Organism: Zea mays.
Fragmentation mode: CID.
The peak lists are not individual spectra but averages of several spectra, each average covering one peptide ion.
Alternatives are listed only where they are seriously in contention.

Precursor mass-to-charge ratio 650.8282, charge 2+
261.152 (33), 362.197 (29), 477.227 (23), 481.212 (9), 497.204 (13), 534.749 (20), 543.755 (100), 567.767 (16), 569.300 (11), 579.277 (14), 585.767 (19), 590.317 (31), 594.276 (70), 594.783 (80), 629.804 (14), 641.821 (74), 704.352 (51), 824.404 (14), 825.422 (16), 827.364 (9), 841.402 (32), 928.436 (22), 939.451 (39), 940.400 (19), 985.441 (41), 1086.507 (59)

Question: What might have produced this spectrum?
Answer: {"LTTGSHNLDTGGK": "99%"}

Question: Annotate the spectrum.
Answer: y11(2+) (543.76) | y12(2+) 13C (594.78) | precursor-H2O(2+) (641.82) | y12(2+) (594.28) | y11 (1086.51) | y7 (704.35) | y10 (985.44) | b9 (939.45) | y3 (261.15) | y8 (841.40) | y6 (590.32) | y4 (362.20) | y5 (477.23) | y9 (928.44) | y11-H2O(2+) (534.75) | y12-NH3(2+) (585.77) | b8 (824.40) | b6-H2O (579.28)

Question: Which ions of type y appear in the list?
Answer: y3, y4, y5, y6, y7, y8, y9, y10, y11 and y12.

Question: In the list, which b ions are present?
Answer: b8 and b9.

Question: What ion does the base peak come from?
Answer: You are looking at y11(2+) at m/z 543.755, which corresponds to the last 11 residues (TGSHNLDTGGK), charge 2+.